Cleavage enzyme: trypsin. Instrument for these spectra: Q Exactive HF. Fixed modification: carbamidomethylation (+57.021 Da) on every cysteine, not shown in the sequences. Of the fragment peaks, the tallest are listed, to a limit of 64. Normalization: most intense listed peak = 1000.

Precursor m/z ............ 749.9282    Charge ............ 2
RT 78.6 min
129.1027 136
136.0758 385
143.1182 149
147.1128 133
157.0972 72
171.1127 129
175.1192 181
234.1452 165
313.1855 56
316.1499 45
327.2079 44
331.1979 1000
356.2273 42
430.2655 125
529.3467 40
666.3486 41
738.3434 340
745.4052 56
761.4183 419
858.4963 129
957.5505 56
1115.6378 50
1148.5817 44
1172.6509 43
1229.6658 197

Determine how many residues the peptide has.
16 amino acid residues.

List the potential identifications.
VGIGGSAVITDVVPSK (secure, 99%)

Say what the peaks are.
129.1027 is a2 | 143.1182 is int(GI-CO) | 147.1128 is y1 | 157.0972 is b2 | 171.1127 is int(GI) | 234.1452 is y2 | 313.1855 is y3-H2O | 316.1499 is int(TDV) | 327.2079 is b4 | 331.1979 is y3 | 430.2655 is y4 | 745.4052 is y7 | 858.4963 is y8 | 957.5505 is y9 | 1115.6378 is y11 | 1172.6509 is y12 | 1229.6658 is y13